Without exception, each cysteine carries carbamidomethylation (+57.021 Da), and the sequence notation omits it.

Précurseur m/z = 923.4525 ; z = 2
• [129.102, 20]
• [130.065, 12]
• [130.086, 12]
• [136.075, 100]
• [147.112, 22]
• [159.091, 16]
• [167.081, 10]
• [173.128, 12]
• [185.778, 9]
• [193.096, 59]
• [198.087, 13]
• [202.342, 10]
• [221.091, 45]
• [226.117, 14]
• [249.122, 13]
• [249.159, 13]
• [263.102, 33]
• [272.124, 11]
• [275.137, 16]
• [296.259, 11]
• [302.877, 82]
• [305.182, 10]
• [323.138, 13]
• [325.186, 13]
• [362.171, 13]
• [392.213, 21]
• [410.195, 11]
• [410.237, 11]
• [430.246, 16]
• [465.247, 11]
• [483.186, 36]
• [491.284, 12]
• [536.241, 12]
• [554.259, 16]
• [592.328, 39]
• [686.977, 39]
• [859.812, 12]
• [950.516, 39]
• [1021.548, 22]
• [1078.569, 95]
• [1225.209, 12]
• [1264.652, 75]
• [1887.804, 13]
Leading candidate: GYFDVWGAGTTVTVSSAK
Est. probability: 0.99
Modified residues: none
Monoisotopic mass: 1844.8945 Da
Share of listed intensity explained: 62%
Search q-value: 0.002
Taxon: Mus musculus
Neutral mass: 1844.890 Da
Residues whose order the peaks leave open: G1-Y2, F3-D4, G9-V12, S16-A17
Labelled peaks: y_1+ 147.11, y_3+ 305.18, y_4+ 392.21, y_5+ 491.28, y_6+ 592.33, y_10+ 950.52, y_11+ 1021.55, y_12+ 1078.57, y_13+ 1264.65, b_2+ 221.09, b_4+ 483.19, y_1-H2O+ 129.10, y_1-NH3+ 130.09, a_2+ 193.10, FD internal 263.10, FDV internal 362.17, immonium Y 136.08, immonium W 159.09

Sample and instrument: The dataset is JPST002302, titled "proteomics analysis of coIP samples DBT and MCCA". Source species: Mus musculus. The sample: genotype: wild type; treatment: IgG control pull-down. The digesting enzyme was trypsin. How were the spectra acquired? On Q Exactive, using HCD.